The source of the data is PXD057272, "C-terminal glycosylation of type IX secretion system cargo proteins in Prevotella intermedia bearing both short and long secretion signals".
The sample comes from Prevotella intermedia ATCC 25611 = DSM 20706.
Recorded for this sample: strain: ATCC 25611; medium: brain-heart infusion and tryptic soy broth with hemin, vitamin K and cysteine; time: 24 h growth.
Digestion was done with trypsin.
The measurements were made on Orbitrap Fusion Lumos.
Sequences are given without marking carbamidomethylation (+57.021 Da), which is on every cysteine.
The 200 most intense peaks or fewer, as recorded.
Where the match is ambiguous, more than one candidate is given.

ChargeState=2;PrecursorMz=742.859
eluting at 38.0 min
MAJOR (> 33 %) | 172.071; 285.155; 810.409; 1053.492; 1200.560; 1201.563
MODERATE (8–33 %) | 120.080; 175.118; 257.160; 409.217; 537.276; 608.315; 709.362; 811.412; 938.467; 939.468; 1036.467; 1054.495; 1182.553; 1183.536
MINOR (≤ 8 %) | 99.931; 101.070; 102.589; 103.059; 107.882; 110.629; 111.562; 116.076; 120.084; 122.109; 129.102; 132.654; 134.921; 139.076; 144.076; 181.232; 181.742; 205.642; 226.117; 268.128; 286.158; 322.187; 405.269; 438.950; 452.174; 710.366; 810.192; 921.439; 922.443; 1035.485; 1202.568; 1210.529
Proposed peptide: NGIFDQTTAQSFR
Reliability: confident
Theoretical neutral mass: 1483.7056 Da
Explained intensity: 91%
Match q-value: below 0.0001
Order not fixed by the main ion series: N1-G2
Explained peaks:
ion	m/z
Imm-Q	101.070
Imm-F	120.080
a2	144.076
b2	172.071
y1	175.118
a3	257.160
b3-NH3	268.128
b3	285.155
b3 M+1	286.158
y2	322.187
y3	409.217
y4	537.276
y5	608.315
y6	709.362
y6 M+1	710.366
y7	810.409
y7 M+1	811.412
y8-NH3	921.439
y8-NH3 M+1	922.443
y8	938.467
y8 M+1	939.468
y9-H2O	1035.485
y9-NH3	1036.467
y9	1053.492
y9 M+1	1054.495
y10-H2O	1182.553
y10-NH3	1183.536
y10	1200.560
y10 M+1	1201.563
y10 M+2	1202.568